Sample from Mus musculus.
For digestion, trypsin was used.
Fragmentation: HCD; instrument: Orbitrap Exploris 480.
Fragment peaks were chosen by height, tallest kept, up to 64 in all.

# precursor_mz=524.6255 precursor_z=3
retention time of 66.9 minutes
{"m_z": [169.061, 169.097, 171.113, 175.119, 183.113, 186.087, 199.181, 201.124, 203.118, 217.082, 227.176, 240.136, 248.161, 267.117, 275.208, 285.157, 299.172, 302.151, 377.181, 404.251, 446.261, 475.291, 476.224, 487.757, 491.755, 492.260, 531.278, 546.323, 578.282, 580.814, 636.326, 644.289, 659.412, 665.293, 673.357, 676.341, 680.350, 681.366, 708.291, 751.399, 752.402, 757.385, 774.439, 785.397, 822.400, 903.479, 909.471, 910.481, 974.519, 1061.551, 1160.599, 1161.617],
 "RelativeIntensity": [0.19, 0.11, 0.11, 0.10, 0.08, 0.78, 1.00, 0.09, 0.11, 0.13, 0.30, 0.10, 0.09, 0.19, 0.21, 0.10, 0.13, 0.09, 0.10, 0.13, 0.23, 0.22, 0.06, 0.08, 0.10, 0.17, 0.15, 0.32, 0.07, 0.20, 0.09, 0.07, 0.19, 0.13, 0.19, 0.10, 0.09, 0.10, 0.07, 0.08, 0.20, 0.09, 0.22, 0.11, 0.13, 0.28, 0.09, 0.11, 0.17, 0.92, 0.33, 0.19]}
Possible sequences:
  LLGQVSAEDLAAEKK - 99%
Modifications: none
Formula: C68H118N18O24
Precursor mass error: -1.2 ppm
Matched intensity: 60%
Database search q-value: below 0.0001
Residues the ladder does not order: G3-Q4
Annotated peaks:
a2 199.18
y10 1061.55
internal GQ 186.09
y5 546.32
b2 227.18
y8 903.48
y7 774.44
y4 475.29
y2 275.21
y11++ 580.81
y6 659.41
y13++ 673.36
y9 974.52
y10++ 531.28
internal LGQ 299.17
y3 404.25
internal LG 171.11
internal GQV 285.16
y12-NH3++ 636.33
y9++ 487.76